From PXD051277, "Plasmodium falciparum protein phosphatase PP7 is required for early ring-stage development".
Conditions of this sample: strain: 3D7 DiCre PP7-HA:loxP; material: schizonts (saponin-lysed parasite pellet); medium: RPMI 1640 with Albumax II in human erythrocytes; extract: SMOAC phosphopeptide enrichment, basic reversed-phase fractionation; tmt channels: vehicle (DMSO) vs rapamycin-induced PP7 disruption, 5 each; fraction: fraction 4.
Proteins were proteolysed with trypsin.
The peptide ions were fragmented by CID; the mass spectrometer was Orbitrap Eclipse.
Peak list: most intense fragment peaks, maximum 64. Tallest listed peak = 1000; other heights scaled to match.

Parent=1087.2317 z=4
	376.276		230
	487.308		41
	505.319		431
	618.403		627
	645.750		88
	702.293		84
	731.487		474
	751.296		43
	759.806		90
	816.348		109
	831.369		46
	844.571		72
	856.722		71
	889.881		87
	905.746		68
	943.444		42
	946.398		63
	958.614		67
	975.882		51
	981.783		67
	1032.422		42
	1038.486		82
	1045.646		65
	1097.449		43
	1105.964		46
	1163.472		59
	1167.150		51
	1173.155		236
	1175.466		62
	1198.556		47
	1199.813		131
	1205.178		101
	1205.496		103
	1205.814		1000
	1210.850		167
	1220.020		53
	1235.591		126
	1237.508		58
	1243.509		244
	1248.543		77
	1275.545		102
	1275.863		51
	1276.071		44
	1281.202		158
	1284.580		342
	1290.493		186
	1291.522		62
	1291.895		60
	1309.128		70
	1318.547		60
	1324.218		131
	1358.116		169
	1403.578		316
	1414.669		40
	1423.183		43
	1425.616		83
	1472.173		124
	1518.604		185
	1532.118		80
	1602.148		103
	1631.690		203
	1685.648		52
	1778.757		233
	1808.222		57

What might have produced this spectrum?
- (tmt)-AAGGDDDDDNDIDLFGDDDDNT(ph)K(tmt)DS(ph)ASNLLLEK(tmt): probable, 90%

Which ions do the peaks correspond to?
376.28 [y1] | 487.31 [y2-18] | 505.32 [y2] | 618.40 [y3] | 731.49 [y4] | 831.37 [b7] | 844.57 [y5] | 856.72 [y18(3+)] | 905.75 [y19(3+)] | 943.44 [y20(3+)] | 946.40 [b8] | 958.61 [y6] | 981.78 [y21(3+)] | 1045.65 [y7] | 1175.47 [b10] | 1198.56 [y16(2+)] | 1235.59 [y18-98(2+)] | 1276.07 [y18-17(2+)] | 1284.58 [y18(2+)] | 1290.49 [b11] | 1309.13 [y19-98(2+)] | 1358.12 [y19(2+)] | 1403.58 [b12] | 1414.67 [y20(2+)] | 1423.18 [y21-98(2+)] | 1425.62 [b23-98(2+)] | 1472.17 [y21(2+)] | 1518.60 [b13] | 1532.12 [b24(2+)] | 1602.15 [b26-98(2+)] | 1631.69 [b14] | 1685.65 [b27-18(2+)] | 1778.76 [b15] | 1808.22 [b29(2+)]

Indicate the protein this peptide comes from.
Elongation factor 1-beta (PF3D7_0913200, Q8I320), residues 101 to 133.

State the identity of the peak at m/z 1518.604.
Ion: b13. m/z: 1518.604. Corresponds to the first 13 residues (AAGGDDDDDNDID), charge 1+.